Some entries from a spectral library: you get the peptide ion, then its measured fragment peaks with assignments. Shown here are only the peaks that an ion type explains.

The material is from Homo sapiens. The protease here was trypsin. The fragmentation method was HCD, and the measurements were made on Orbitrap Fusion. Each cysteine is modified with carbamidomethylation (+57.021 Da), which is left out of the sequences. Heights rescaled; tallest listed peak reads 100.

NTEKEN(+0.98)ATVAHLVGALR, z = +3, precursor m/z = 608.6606
<peaks>
175.120, 35 [y1]
188.104, 16 [a2]
216.098, 27 [b2]
383.241, 35 [y7(2+)]
416.263, 39 [y4]
515.332, 93 [y5]
545.336, 19 [y11-18(2+)]
554.335, 15 [y11(2+)]
570.647, 15 [y16(3+)]
598.777, 23 [b11(2+)]
602.659, 20 [p-18(3+)]
602.991, 28 [p-17(3+)]
611.854, 25 [y12(2+)]
628.415, 100 [y6]
667.370, 20 [y13-18(2+)]
676.373, 37 [y13(2+)]
740.420, 31 [y14(2+)]
765.477, 56 [y7]
804.941, 14 [y15(2+)]
1059.501, 18 [b10]
</peaks>
Reliability: 95%